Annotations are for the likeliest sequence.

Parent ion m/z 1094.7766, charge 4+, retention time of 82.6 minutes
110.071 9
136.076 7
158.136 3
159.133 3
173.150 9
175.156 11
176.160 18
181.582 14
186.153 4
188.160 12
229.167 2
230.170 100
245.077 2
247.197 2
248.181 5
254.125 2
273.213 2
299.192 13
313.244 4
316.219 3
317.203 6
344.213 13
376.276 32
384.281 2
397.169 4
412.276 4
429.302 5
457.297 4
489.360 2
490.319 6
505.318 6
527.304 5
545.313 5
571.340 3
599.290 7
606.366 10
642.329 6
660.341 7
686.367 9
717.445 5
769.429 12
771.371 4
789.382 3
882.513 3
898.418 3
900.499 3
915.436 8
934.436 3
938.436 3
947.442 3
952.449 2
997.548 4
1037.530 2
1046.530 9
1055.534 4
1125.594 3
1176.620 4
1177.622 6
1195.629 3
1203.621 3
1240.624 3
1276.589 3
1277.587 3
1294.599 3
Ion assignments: 376.276 -> y1 +K[+229.1629] | 505.318 -> y2 +E | 606.366 -> y3 +T | 769.429 -> y4 +Y | 882.513 -> y5 +I | 1125.594 -> y7 +EN | 1240.624 -> y8 +D | 397.169 -> b1 +[+229.1629]-S[+79.9663] | 412.276 -> b2-98 | 527.304 -> b3-98 | 642.329 -> b4-98 | 771.371 -> b5-98 | 934.436 -> b6-98 | 1276.589 -> b9-98 | 110.071 -> imm H | 136.076 -> imm Y | 230.170 -> tag ion | 1277.587 -> b9-98+i
Assignment: [+229.1629]-S[+79.9663]IDDEYINDNRVNNGNIK[+229.1629]EEHQDENIYTEK[+229.1629] (85%)
Chemical formula: C174[13C]12H291N47[15N]3O69P
Error: -1.8 ppm
Bond coverage: 8 of 29
Source protein: U3 small nucleolar RNA-associated protein 21, putative (PF3D7_1357700, A0A5K1K903)
Position in protein: 77-106
Organism: Plasmodium falciparum
Order taken from the database: I2-Q22, E24-N25

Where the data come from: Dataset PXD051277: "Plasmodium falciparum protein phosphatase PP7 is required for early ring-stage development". Organism(s): Plasmodium falciparum 3D7. Conditions of this sample: strain: 3D7 DiCre PP7-HA:loxP; material: schizonts (saponin-lysed parasite pellet); medium: RPMI 1640 with Albumax II in human erythrocytes; extract: SMOAC phosphopeptide enrichment, basic reversed-phase fractionation; tmt channels: vehicle (DMSO) vs rapamycin-induced PP7 disruption, 5 each; fraction: fraction 4. Enzyme used for proteolysis: trypsin. These are HCD spectra acquired on Orbitrap Eclipse.